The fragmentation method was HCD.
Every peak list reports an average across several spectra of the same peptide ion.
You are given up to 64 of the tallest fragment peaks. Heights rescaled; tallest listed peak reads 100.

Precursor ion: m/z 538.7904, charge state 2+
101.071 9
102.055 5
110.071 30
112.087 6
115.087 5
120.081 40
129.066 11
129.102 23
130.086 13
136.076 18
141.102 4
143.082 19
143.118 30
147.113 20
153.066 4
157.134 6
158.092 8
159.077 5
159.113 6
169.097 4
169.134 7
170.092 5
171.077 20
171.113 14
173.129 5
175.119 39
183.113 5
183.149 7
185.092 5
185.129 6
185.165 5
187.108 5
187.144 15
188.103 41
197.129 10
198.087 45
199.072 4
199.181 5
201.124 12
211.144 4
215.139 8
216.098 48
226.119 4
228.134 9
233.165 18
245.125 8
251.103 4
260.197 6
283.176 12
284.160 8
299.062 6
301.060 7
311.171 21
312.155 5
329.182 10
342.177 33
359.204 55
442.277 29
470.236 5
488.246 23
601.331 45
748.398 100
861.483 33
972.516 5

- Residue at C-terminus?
  R (arginine).

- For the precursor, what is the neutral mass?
  1075.566 Da; that is (m/z − 1.00728) times 2.

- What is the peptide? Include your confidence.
  NTIFLEPSR
Confidence in the match: secure
Other possibilities: none found

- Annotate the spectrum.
  175.119  y1
359.204  y3
488.246  y4
601.331  y5
748.398  y6
861.483  y7
216.098  b2
329.182  b3
158.092  y1-NH3
245.125  y2-NH3
342.177  y3-NH3
470.236  y4-H2O
198.087  b2-H2O
199.072  b2-NH3
311.171  b3-H2O
312.155  b3-NH3
188.103  a2
185.092  PS internal
187.144  TI-CO internal
197.129  TI-H2O internal
215.139  TI internal
102.055  imm. E
112.087  imm. R-NH3
120.081  imm. F

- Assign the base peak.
  The ion observed at m/z 748.398 is y6. It represents the last 6 residues (FLEPSR), charge 1+.